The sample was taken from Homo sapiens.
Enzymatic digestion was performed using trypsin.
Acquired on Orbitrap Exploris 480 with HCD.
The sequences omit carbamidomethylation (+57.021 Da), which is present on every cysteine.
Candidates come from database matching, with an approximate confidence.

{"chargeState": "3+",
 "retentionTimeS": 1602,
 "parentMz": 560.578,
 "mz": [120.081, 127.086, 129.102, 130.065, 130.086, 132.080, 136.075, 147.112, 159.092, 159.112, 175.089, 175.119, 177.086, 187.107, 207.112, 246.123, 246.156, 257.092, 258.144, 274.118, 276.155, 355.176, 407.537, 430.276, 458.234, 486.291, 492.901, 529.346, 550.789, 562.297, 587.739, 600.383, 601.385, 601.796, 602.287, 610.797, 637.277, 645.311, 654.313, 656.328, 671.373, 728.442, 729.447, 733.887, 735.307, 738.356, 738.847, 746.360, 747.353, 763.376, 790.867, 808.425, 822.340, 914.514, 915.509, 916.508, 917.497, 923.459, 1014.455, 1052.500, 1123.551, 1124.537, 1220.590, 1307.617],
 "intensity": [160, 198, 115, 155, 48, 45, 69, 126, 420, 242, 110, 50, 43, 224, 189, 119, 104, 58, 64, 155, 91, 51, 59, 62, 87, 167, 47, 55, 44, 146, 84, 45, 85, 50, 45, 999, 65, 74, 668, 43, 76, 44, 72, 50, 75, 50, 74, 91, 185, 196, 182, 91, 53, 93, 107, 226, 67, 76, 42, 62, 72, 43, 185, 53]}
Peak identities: Imm-W 159.092; a2 207.112; Imm-F 120.081; y9++ 587.739; y10++ 637.277; y1 175.119; y5 656.328; y8 1014.455
Plausible peptides: {"SFTAVCQDDGTWHR": "likely", "SSEGESPDFPEELEK": "unlikely"}
The evidence is split between these peptides.